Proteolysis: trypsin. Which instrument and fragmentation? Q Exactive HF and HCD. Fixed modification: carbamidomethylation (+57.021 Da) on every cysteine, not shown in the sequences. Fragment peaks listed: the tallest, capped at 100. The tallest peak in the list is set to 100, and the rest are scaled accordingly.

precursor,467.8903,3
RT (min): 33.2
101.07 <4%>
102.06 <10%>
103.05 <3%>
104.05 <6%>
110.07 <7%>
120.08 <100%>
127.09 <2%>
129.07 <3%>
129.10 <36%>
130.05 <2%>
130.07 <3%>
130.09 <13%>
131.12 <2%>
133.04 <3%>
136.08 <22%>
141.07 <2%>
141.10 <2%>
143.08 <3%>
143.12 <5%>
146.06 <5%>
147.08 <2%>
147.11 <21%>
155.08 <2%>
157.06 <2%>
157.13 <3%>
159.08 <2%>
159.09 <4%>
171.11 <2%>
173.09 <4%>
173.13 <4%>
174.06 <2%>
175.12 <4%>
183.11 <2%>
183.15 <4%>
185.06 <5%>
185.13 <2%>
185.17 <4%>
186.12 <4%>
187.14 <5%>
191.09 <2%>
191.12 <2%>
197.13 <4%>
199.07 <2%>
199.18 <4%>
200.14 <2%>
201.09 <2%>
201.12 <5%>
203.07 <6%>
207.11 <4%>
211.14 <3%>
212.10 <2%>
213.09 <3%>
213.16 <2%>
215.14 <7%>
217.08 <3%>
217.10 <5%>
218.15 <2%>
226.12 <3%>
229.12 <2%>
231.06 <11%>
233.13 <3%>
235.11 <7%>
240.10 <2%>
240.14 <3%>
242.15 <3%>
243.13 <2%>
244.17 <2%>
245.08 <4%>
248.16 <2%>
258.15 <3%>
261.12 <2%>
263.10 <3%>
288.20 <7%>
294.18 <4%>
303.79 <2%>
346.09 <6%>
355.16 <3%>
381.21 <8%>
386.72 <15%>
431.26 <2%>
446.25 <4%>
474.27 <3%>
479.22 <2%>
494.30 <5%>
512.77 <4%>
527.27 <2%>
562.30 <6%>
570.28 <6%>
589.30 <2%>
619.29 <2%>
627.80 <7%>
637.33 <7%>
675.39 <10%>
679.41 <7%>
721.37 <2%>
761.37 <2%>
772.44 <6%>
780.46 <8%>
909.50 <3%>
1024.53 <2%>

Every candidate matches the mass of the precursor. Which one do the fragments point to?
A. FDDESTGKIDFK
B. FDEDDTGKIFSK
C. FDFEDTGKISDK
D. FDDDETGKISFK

It is D, FDDDETGKISFK. Count the b and y ions that match: 7 for A, 8 for B, 4 for C and 12 for D.

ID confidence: 0.99
Fragment ions: y1 (147.11), y2 (294.18), y3 (381.21), y4 (494.30), y6 (679.41), y7 (780.46), y8 (909.50), y9 (1024.53), y9++ (512.77), y10++ (570.28), y11++ (627.80), b2 (263.10), y1-H2O (129.10), y1-NH3 (130.09), y8-H2O++ (446.25), a2 (235.11), internal DDD (346.09), imm. E (102.06), imm. F (120.08)